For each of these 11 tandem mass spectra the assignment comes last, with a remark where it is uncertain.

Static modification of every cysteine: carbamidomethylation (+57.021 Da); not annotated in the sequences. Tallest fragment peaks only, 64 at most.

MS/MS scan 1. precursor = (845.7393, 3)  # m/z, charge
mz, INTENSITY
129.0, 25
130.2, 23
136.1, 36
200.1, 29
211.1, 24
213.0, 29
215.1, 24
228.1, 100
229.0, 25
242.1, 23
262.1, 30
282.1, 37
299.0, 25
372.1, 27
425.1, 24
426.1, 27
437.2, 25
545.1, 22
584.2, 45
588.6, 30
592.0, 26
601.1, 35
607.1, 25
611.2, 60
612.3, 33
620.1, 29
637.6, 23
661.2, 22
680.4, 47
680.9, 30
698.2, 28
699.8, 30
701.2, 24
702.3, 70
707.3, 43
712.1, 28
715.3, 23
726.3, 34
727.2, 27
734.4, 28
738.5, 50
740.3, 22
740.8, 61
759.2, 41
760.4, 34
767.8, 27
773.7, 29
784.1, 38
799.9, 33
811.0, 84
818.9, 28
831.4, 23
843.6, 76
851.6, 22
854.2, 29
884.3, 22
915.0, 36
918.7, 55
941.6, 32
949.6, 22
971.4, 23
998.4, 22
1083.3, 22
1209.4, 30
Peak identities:
mz,ion
262.1,y(2)+
425.1,y(3)+
213.0,y(3)++
611.2,y(4)+
726.3,y(5)+
854.2,y(6)+
1209.4,y(9)+
784.1,y(12)++
998.4,y(16)++
228.1,b(2)+
299.0,b(3)+
129.0,y(1)-H2O+
211.1,b(2)-NH3+
282.1,b(3)-NH3+
200.1,a(2)+
136.1,Imm-Y
Call: VQALEEANNDLENKIQDWYDK, probability 99%
Mods: none; Elemental formula: C110H167N29O40; Precursor neutral mass: 2534.196 Da

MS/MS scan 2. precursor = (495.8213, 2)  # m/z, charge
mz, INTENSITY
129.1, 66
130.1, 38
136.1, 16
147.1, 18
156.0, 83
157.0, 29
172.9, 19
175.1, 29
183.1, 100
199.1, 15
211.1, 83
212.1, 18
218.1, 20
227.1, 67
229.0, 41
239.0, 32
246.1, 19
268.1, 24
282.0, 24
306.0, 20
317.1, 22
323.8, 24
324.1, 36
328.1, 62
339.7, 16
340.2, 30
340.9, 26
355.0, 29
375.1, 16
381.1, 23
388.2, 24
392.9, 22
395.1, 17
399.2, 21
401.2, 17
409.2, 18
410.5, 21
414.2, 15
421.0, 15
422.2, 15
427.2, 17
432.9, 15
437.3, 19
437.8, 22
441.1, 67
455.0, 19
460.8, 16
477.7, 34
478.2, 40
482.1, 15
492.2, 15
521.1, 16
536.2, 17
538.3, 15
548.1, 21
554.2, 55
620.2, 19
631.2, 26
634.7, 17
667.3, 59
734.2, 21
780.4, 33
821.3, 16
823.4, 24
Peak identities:
mz,ion
147.1,y(1)+
246.1,y(2)+
129.1,b(2)+
229.0,a(3)+
136.1,Imm-Y
Call: AGKYLIVVK, probability 50%; or LLLISYLR, probability 5%
The evidence is split between these peptides.
Precursor neutral mass: 989.628 Da

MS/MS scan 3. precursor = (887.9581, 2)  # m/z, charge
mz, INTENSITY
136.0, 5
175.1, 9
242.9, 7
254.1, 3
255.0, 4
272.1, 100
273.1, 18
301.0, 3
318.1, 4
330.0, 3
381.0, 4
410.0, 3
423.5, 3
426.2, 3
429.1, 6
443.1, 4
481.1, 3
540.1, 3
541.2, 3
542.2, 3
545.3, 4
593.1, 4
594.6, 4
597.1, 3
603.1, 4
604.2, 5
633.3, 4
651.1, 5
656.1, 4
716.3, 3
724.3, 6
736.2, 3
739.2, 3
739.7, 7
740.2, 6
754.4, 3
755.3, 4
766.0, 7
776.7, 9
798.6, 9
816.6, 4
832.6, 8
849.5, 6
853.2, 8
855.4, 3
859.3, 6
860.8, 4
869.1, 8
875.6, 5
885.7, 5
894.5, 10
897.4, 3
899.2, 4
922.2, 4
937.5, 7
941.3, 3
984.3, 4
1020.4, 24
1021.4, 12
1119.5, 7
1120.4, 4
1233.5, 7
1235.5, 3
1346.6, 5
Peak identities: none made
Call: no reliable match
Precursor neutral mass: 1773.902 Da

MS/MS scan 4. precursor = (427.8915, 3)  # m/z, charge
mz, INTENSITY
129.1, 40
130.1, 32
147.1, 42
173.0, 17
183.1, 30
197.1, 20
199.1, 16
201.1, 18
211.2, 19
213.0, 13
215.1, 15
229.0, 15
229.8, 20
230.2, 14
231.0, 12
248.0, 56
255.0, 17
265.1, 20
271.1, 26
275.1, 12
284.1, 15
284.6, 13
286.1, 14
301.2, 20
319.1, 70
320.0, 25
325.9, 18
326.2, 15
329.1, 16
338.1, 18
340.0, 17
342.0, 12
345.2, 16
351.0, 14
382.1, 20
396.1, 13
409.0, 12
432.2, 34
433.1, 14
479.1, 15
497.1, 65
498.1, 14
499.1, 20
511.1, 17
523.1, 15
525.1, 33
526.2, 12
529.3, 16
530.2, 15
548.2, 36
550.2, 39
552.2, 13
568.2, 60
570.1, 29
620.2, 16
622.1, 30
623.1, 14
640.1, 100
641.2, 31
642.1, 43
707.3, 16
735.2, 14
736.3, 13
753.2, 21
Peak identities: none made
Call: unassigned
Precursor neutral mass: 1280.653 Da

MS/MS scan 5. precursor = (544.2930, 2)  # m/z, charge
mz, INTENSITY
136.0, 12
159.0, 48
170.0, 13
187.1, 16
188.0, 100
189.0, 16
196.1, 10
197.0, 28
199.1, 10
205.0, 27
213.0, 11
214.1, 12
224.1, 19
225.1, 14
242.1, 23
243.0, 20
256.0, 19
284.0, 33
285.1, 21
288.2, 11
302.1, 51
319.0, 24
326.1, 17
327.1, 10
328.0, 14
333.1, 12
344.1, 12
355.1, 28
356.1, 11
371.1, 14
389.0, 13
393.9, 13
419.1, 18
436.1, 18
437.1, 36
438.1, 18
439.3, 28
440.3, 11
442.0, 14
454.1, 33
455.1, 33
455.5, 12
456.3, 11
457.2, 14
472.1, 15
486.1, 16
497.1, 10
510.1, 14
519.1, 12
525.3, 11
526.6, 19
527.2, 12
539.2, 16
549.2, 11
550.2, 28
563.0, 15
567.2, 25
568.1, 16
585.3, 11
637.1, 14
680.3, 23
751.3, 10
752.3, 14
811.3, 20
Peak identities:
mz,ion
205.0,y(1)+
319.0,y(2)+
242.1,b(2)+
371.1,b(3)+
472.1,b(4)+
585.3,b(5)+
187.1,y(1)-H2O+
302.1,y(2)-NH3+
224.1,b(2)-H2O+
454.1,b(4)-H2O+
567.2,b(5)-H2O+
680.3,b(6)-H2O+
751.3,b(7)-H2O+
214.1,a(2)+
159.0,Imm-W
Call: QLETLLANW, probability 95%
Mods: none; Elemental formula: C50H78N12O15; Precursor neutral mass: 1086.571 Da

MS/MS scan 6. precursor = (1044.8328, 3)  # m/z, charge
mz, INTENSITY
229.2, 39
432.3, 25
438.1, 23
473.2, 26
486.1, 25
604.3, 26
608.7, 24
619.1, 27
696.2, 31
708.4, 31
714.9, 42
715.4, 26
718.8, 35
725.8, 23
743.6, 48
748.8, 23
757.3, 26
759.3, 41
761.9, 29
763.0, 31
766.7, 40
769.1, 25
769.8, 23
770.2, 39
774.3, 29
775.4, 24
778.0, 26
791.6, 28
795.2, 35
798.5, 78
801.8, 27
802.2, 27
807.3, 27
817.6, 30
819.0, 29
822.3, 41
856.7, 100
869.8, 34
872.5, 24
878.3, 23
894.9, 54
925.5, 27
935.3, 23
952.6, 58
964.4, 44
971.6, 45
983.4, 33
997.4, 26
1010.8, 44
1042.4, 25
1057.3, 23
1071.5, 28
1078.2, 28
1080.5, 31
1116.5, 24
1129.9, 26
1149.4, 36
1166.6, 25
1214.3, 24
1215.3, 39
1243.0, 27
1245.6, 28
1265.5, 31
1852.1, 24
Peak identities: none made
Call: unassigned
Precursor neutral mass: 3131.477 Da

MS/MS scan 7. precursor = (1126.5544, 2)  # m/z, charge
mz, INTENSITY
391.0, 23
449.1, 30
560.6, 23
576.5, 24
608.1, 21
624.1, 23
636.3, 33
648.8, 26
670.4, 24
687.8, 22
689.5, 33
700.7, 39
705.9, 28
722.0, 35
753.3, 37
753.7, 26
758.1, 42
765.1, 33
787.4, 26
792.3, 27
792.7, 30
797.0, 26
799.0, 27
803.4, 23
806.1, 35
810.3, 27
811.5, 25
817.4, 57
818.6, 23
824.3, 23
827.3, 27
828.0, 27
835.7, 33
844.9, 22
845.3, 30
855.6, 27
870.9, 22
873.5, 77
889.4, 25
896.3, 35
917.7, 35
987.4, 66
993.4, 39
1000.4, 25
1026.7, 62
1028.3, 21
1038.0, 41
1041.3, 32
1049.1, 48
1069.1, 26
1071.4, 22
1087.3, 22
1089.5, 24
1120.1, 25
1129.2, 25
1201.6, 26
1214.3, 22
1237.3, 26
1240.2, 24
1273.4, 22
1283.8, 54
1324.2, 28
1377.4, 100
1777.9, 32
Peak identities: none made
Call: no reliable match
Precursor neutral mass: 2251.094 Da

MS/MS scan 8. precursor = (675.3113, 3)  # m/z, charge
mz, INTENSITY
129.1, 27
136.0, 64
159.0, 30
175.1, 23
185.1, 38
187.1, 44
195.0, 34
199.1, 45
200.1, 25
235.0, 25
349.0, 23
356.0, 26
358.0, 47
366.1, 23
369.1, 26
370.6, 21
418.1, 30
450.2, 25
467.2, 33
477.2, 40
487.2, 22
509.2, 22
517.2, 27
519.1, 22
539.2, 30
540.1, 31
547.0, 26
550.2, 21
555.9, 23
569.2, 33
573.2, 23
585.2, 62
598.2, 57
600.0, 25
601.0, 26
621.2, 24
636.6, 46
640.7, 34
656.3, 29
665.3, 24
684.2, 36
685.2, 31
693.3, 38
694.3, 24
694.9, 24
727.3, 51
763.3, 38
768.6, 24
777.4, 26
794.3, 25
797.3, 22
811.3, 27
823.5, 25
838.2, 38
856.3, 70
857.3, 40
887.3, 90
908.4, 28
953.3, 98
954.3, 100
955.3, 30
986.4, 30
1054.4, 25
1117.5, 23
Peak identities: none made
Call: unidentified
Precursor neutral mass: 2022.912 Da

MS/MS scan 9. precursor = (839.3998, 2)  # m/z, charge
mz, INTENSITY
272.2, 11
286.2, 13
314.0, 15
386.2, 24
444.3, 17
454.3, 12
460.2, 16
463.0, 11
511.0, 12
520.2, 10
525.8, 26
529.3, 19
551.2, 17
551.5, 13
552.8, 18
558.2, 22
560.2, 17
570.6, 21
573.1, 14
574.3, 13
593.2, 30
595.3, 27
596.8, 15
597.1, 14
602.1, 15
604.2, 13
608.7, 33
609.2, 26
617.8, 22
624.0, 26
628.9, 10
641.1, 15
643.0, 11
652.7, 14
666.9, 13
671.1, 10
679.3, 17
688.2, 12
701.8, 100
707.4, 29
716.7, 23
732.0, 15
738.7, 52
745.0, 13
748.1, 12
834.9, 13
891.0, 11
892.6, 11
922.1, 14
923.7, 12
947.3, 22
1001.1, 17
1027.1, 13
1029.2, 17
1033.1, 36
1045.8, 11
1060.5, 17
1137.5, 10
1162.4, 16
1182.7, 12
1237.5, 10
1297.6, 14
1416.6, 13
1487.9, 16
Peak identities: none made
Call: no peptide assigned
Precursor neutral mass: 1676.785 Da

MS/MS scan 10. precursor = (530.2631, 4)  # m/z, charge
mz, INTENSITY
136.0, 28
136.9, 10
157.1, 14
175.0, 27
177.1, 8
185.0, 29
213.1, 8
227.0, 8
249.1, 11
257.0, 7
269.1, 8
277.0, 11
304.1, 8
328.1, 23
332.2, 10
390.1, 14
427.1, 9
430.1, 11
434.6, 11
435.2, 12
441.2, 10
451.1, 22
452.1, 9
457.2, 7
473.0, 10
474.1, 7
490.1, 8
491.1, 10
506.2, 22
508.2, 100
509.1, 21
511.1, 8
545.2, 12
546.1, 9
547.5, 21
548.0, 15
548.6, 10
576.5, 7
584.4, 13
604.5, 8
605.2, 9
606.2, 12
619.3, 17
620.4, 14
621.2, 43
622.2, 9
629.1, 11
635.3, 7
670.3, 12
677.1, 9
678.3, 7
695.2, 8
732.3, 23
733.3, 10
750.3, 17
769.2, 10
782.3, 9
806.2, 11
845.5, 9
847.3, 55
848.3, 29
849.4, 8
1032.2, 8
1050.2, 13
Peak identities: none made
Call: unknown
Precursor neutral mass: 2117.023 Da

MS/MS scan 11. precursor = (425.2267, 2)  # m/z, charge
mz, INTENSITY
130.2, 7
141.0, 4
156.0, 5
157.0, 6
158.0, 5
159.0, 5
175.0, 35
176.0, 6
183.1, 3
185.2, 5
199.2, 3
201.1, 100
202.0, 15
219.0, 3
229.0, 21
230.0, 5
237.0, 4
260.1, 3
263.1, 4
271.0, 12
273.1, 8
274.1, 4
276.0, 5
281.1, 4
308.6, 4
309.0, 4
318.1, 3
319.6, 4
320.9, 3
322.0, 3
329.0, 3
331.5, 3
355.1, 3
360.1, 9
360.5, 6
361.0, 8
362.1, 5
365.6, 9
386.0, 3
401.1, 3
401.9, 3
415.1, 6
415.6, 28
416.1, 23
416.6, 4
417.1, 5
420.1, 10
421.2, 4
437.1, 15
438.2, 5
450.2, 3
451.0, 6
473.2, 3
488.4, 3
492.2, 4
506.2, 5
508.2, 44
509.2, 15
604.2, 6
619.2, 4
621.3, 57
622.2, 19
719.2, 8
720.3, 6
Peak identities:
mz,ion
175.0,y(1)+
437.1,y(3)+
508.2,y(4)+
621.3,y(5)+
229.0,b(2)+
273.1,y(2)-NH3+
420.1,y(3)-NH3+
604.2,y(5)-NH3+
201.1,a(2)+
416.1,precursor-H2O++
438.2,y(3)+ isotope
509.2,y(4)+ isotope
622.2,y(5)+ isotope
Call: DILAFDR, probability 60%
Precursor neutral mass: 848.439 Da

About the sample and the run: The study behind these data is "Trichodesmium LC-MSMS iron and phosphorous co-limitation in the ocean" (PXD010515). Material from Trichodesmium erythraeum IMS101 was analysed. Conditions of this sample: strain: IMS101. Cleavage enzyme: trypsin. What were the spectra measured on? Orbitrap Fusion. Low-resolution MS/MS; allow 0.5 m/z on fragment masses.